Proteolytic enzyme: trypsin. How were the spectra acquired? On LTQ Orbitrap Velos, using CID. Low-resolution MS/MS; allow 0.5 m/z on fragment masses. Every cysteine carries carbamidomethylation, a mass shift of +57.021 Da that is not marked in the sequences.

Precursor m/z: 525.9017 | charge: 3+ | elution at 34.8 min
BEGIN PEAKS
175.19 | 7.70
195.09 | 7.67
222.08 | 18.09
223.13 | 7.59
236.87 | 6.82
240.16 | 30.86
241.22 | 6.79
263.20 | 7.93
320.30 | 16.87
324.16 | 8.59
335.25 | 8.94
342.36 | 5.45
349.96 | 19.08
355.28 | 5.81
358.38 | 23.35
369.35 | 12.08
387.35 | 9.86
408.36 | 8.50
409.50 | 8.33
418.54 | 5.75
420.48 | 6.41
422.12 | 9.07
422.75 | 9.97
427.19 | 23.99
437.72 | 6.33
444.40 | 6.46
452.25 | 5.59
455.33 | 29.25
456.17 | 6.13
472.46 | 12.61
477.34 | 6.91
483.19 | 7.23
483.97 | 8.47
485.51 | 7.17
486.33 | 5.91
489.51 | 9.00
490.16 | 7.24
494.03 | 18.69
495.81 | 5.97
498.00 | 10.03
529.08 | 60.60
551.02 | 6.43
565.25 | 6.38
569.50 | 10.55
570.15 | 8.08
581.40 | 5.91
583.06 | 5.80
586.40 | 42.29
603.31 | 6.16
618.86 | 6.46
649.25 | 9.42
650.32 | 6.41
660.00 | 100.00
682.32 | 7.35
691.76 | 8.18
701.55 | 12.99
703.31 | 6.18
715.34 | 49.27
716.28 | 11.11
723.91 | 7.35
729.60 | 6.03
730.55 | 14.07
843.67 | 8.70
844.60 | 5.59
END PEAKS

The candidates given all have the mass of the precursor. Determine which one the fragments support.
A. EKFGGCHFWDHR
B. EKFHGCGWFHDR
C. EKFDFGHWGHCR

The answer is C. Matched ions (b and y): 8 for A, 9 for B and 12 for C.

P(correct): 99%
Explained peaks: y10^2 at 660.00, y8^2 or y4 at 529.08, y5 at 715.34, y9^2 at 586.40, b2-18 at 240.16, y7^2 at 455.33, y5^2 at 358.38, b11^2 at 701.55, y3 at 472.46, y5+i at 716.28, b3-18 at 387.35, y2 at 335.25, y1 at 175.19, y11^2 at 723.91